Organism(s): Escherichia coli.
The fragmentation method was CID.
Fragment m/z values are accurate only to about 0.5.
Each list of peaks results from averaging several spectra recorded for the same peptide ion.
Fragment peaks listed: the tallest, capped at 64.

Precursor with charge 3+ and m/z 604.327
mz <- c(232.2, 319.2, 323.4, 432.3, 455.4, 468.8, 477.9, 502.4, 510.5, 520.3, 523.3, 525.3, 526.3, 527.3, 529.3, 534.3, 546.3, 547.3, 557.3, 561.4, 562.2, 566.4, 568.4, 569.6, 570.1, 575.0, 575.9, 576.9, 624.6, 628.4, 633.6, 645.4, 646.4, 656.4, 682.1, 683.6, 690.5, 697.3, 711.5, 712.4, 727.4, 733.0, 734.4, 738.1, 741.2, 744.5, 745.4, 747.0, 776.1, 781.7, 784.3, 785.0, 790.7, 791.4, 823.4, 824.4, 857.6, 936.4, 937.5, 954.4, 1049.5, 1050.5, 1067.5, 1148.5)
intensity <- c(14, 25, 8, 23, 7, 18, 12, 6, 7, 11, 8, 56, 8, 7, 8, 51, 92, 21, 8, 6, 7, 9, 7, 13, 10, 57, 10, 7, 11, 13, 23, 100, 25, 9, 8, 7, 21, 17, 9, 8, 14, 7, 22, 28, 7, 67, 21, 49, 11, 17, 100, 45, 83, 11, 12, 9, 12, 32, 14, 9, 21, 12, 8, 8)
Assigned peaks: y2 (232.2) | y3 (319.2) | y6++ (323.4) | y4 (432.3) | b8-H2O++ (468.8) | b8++ (477.9) | b9-H2O++ (525.3) | y5-NH3 (529.3) | b9++ (534.3) | y5 (546.3) | y5 13C (547.3) | y15+++ (561.4) | b10-H2O++ (575.0) | b11-H2O++ (624.6) | y6-NH3 (628.4) | b11++ (633.6) | y6 (645.4) | y6 13C (646.4) | b12++ (690.5) | b13-H2O++ (738.1) | y7 (744.5) | y7 13C (745.4) | b13++ (747.0) | y14++ (784.3) | b14++ (790.7) | b7-H2O (823.4) | y8 (857.6) | b8 (954.4) | b9 (1067.5)
Match: ENPDKEQLLVVNLSGR [high]
Formula: C77H131N23O27 | Intensity explained: 70% | From protein: Tryptophan synthase beta chain (trpB, P0A879) | Position in protein: 364-379